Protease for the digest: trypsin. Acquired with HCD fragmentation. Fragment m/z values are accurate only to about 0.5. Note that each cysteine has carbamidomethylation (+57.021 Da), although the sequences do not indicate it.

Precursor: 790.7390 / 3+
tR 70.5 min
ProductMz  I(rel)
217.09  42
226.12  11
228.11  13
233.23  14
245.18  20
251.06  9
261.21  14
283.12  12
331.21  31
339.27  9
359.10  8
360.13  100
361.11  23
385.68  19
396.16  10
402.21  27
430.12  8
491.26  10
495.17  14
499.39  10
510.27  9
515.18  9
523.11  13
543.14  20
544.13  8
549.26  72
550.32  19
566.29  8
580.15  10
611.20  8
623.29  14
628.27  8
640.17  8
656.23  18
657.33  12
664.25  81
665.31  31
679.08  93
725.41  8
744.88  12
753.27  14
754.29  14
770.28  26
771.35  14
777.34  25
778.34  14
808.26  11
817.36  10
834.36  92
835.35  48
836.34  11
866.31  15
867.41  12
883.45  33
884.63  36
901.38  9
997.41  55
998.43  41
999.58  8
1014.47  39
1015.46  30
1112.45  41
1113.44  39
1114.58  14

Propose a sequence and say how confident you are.
LFGPQINLMPFDYGLDFAGVR
Certainty: very high
Also possible: none in contention

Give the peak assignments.
261.21: b2; 331.21: y3; 402.21: y4; 499.39: y9^2; 515.18: a5; 543.14: b5; 544.13: b5 M+1; 549.26: y5; 550.32: y5 M+1; 628.27: a6; 656.23: b6; 664.25: y6; 665.31: y6 M+1; 679.08: y12^2; 753.27: b7-NH3; 770.28: b7; 771.35: b7 M+1; 777.34: y7; 778.34: y7 M+1; 817.36: y8-NH3; 834.36: y8; 835.35: y8 M+1; 883.45: b8; 997.41: y9; 998.43: y9 M+1; 1014.47: b9; 1015.46: b9 M+1; 1112.45: y10

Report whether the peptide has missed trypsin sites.
No missed cleavages.

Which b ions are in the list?
b2, b5, b6, b7, b8 and b9.

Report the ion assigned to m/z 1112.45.
m/z 1112.45: y10, the last 10 residues (DYGLDFAGVR), charge 1+.

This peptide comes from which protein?
Dimodular nonribosomal peptide synthase (dhbF, P45745), residues 345 to 365.